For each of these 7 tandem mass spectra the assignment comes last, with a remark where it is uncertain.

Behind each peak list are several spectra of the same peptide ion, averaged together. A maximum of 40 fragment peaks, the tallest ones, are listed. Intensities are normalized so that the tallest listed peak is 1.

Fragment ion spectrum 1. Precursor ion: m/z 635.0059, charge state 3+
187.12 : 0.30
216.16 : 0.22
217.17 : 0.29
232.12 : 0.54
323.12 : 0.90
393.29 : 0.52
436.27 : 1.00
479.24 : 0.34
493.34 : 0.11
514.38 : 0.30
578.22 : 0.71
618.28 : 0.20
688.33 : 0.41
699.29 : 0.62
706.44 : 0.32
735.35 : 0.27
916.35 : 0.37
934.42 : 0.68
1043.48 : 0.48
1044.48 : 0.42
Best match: ANHAIVQHVEILSESQK (high, 90%)
Elemental formula: C82H135N25O27; Matched intensity: 40%; Backbone bonds with an ion: 5 of 16; Residues whose order the peaks leave open: N2-H3, A4-I5, V6-H8, V9-L12, S13-K17
Interpreted peaks: b8^2+ (436.27) | b3 (323.12) | y5 (578.22) | y12^2+ (699.29) | y16^2+ (916.35)

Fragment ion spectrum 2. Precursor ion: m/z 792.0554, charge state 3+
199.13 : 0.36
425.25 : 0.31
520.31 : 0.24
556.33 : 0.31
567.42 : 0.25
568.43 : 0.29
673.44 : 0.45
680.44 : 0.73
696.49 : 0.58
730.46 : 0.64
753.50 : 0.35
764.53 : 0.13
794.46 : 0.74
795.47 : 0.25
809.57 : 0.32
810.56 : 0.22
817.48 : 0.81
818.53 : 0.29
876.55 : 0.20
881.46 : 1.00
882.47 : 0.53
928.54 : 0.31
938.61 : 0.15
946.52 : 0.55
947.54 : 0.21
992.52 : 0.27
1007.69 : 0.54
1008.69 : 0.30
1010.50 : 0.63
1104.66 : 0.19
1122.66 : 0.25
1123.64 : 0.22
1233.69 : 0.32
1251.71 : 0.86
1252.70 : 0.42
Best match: EDPTLKPILDEIESGGPAAM(ox)M(ox)K (high, 90%)
Elemental formula: C101H168N24O37S2; Matched intensity: 53%; Backbone bonds with an ion: 8 of 21; Residues whose order the peaks leave open: E1-L5, K6-L9, P17-K22
Interpreted peaks: y9 (881.46) | b11 (1251.71) | y8 (794.46) | y6 (680.44) | y10 (1010.50) | b9 (1007.69) | y9 M+1 (882.47) | b11-H2O (1233.69) | b5 (556.33) | b4-H2O (425.25) | b9 M+1 (1008.69) | y10-H2O (992.52) | b10 (1122.66) | y8 M+1 (795.47) | b8-H2O (876.55) | b10-H2O (1104.66) | b7-NH3 (764.53)

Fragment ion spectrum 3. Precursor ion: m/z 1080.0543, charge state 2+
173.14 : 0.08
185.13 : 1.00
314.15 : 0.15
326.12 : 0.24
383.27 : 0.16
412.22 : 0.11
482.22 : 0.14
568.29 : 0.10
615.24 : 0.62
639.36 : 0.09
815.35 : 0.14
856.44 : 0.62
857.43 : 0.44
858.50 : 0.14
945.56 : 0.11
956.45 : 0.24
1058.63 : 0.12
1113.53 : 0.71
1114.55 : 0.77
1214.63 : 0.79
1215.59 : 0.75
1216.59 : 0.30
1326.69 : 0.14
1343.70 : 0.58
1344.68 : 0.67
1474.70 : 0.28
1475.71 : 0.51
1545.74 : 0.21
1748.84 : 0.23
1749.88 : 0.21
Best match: AILISDAMETGTVQ(deam)INSAPAR (high, 85%)
Elemental formula: C91H155N25O33S; Matched intensity: 62%; Backbone bonds with an ion: 9 of 20; Residues whose order the peaks leave open: A1-I2, S5-A7, G11-T12, Q14-I15, N16-R21
Interpreted peaks: b2 (185.13) | y11 (1114.55) | y12 (1215.59) | y13 (1344.68) | y6 (615.24) | y14 (1475.71) | y8 (857.43) | y12 M+1 (1216.59) | y9 (956.45) | y3-NH3 (326.12) | y17 (1748.84) | y17 M+1 (1749.88) | a4 (383.27) | b8 (815.35) | y13-H2O (1326.69) | y8 M+1 (858.50)

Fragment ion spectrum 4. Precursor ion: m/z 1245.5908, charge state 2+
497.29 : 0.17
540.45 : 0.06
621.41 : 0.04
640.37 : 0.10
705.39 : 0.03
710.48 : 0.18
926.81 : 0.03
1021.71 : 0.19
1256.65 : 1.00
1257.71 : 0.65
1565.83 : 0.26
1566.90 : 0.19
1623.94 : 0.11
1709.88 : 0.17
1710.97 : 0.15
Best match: AAAPEAGAAASGPPDPSPLSAEAEAER (low, 60%)
Interpreted peaks: y12 (1256.65) | y12 M+1 (1257.71) | y15 (1565.83) | y15 M+1 (1566.90) | b9 (710.48) | y17 (1709.88) | y17 M+1 (1710.97) | a7 (540.45) | b8-H2O (621.41) | y19^2+ (926.81)

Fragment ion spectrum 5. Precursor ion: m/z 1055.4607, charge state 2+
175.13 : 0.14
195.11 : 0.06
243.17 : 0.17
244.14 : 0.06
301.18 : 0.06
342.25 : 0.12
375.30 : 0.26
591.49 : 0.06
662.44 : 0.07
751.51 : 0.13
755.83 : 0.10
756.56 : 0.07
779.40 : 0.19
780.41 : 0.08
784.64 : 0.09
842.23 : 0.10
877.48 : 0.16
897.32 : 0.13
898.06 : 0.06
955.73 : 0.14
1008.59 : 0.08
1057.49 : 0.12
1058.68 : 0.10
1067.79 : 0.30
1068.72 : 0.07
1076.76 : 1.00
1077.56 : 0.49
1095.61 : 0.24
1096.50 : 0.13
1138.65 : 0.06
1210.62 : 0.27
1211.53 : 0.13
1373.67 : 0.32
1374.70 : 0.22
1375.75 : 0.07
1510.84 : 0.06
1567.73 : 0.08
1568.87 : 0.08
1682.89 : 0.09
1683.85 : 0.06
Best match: AEVQDGHYDSMSQATDSLR (very high, 99%)
Elemental formula: C85H132N26O35S; Matched intensity: 48%; Backbone bonds with an ion: 13 of 18; Residues whose order the peaks leave open: A1-E2, V3-Q4, S12-Q13, T15-D16, S17-L18
Interpreted peaks: y12 (1373.67) | y11 (1210.62) | y3 (375.30) | y10 (1095.61) | y12 M+1 (1374.70) | y8 (877.48) | y17^2+ (955.73) | y1 (175.13) | y11 M+1 (1211.53) | y10 M+1 (1096.50) | b14-H2O^2+ (751.51) | y13^2+ (755.83) | y15^2+ (842.23) | y14^2+ (784.64) | y15 (1682.89) | y14 (1567.73) | y9 (1008.59) | y14 M+1 (1568.87) | y6 (662.44) | y13 (1510.84) | y5 (591.49) | y15 M+1 (1683.85)

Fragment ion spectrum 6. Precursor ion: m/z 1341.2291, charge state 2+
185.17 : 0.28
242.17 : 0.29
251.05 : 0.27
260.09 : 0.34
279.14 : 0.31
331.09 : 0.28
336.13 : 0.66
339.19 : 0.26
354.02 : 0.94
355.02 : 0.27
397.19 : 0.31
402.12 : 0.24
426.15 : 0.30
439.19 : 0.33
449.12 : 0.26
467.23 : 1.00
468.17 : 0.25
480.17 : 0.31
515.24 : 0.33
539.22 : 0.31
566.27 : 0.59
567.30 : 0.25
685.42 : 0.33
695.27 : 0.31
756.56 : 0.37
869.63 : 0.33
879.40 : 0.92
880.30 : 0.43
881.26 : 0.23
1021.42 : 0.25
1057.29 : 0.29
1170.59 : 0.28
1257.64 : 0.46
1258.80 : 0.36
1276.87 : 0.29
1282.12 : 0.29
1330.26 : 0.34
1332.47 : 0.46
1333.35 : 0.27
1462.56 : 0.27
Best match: ESHLVFNDDIQGTASVVLAGLLAALK (very high, 99%)
Elemental formula: C120H197N31O38; Matched intensity: 58%; Backbone bonds with an ion: 13 of 25; Residues whose order the peaks leave open: S2-H3, F6-D9, Q11-V17, G20-L21, L25-K26
Interpreted peaks: b4 (467.23) | b3 (354.02) | b3-H2O (336.13) | b5 (566.27) | p-H2O^2+ (1332.47) | y8 (756.56) | y2 (260.09) | a4 (439.19) | y5 (515.24) | y9 (869.63) | y7 (685.42) | b6-H2O (695.27) | b9 (1057.29) | y25^2+ (1276.87) | y2-H2O (242.17) | b10 (1170.59) | y3 (331.09) | b3 M+1 (355.02) | b4-H2O (449.12) | b5 M+1 (567.30) | b4 M+1 (468.17) | y4 (402.12)

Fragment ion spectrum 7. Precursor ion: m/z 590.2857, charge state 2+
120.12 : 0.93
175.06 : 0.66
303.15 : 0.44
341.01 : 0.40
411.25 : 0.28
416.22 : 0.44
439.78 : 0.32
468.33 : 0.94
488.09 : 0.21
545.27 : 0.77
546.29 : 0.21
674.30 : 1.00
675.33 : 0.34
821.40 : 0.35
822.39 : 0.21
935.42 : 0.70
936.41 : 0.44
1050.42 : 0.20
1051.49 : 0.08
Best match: EDGGFEEIKR (very high, 99%)
Elemental formula: C50H78N14O19; Matched intensity: 100%; Backbone bonds with an ion: 9 of 9; Residues whose order the peaks leave open: none
Interpreted peaks: y5 (674.30) | y8^2+ (468.33) | Imm-F (120.12) | y4 (545.27) | y8 (935.42) | y1 (175.06) | y3 (416.22) | y2 (303.15) | y8 M+1 (936.41) | b4-H2O (341.01) | y6 (821.40) | y5 M+1 (675.33) | y7^2+ (439.78) | y6^2+ (411.25) | y6 M+1 (822.39) | y4 M+1 (546.29) | b5-H2O (488.09) | y9 (1050.42) | y9 M+1 (1051.49)

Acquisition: The sample was sourced from Zea mays. Spectra were acquired by HCD fragmentation. MS2 resolution: low (0.5 m/z tolerance).